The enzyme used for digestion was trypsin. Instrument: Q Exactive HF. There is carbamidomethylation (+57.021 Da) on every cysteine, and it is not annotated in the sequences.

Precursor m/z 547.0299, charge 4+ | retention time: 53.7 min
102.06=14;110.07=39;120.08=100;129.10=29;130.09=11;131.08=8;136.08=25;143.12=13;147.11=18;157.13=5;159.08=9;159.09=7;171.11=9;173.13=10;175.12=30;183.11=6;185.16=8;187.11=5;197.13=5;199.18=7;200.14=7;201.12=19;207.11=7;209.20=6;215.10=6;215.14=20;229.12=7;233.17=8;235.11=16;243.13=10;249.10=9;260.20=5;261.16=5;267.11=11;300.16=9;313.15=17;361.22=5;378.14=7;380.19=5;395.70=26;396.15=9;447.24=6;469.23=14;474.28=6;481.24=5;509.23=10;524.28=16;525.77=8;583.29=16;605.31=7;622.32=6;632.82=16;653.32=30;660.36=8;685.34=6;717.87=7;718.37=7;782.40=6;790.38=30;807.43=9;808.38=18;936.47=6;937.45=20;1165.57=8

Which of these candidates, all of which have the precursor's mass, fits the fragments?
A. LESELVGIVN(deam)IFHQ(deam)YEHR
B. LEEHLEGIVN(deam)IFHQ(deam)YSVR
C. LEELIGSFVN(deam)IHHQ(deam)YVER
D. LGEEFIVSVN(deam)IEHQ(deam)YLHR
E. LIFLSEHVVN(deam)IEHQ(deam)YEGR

(B)

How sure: 99%
Peaks accounted for: 175.12 y1+, 361.22 y3+, 524.28 y4+, 653.32 y5+, 790.38 y6+, 395.70 y6++, 937.45 y7+, 469.23 y7++, 313.15 y7+++, 525.77 y8++, 1165.57 y9+, 583.29 y9++, 632.82 y10++, 717.87 y12++, 782.40 y13++, 605.31 y15+++, 243.13 b2+, 509.23 b4+, 622.32 b5+, 808.38 b7+, 215.14 a2+, 481.24 a4+, 143.12 internal-GI-CO, 171.11 internal-GI, 187.11 internal-SV, 201.12 internal-N(deam)I-CO, 215.10 internal-VN(deam), 229.12 internal-N(deam)I, 233.17 internal-IF-CO, 249.10 internal-EH-H2O, 261.16 internal-IF, 267.11 internal-EH, 300.16 internal-LEG, 380.19 internal-EHL, 102.06 immonium E, 110.07 immonium H, 120.08 immonium F, 136.08 immonium Y, 718.37 y12++ iso1